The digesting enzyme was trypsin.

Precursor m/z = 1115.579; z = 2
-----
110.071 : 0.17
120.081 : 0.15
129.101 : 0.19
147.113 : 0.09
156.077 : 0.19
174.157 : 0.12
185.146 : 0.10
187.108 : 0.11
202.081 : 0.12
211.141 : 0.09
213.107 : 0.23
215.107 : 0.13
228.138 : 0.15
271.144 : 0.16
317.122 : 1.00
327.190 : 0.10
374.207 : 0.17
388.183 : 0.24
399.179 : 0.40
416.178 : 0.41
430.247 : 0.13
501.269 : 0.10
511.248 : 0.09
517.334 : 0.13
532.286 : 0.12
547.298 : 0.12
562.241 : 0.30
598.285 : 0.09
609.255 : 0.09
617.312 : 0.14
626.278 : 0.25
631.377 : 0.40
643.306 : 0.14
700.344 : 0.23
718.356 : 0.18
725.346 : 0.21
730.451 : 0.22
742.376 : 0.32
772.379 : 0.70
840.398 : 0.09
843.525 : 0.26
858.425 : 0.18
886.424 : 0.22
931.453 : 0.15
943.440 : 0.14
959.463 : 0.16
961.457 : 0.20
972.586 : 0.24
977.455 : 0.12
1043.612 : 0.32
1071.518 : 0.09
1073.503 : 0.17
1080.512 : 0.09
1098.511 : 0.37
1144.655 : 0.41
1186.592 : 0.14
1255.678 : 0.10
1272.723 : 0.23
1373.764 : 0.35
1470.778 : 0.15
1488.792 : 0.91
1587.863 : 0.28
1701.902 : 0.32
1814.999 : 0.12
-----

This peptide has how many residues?
Peptide length = 21 residues.

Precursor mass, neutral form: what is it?
Subtract 1.00728 from the m/z and multiply the result by 2: 2229.143 Da.

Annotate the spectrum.
147.11 y1, 517.33 y5, 631.38 y6, 730.45 y7, 843.53 y8, 1043.61 y10, 1144.66 y11, 1272.72 y12, 1373.76 y13, 1488.79 y14, 1587.86 y15, 1701.90 y16, 1815.00 y17, 202.08 b2, 416.18 b4, 643.31 b6, 742.38 b7, 129.10 y1-H2O, 1255.68 y12-NH3, 1470.78 y14-H2O, 511.25 b5-H2O, 626.28 b6-NH3, 725.35 b7-NH3, 388.18 a4

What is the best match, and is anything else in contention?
{"SNDVLNVDTQTAELVNSLGLK": "99%"}

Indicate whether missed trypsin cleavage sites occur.
There are none.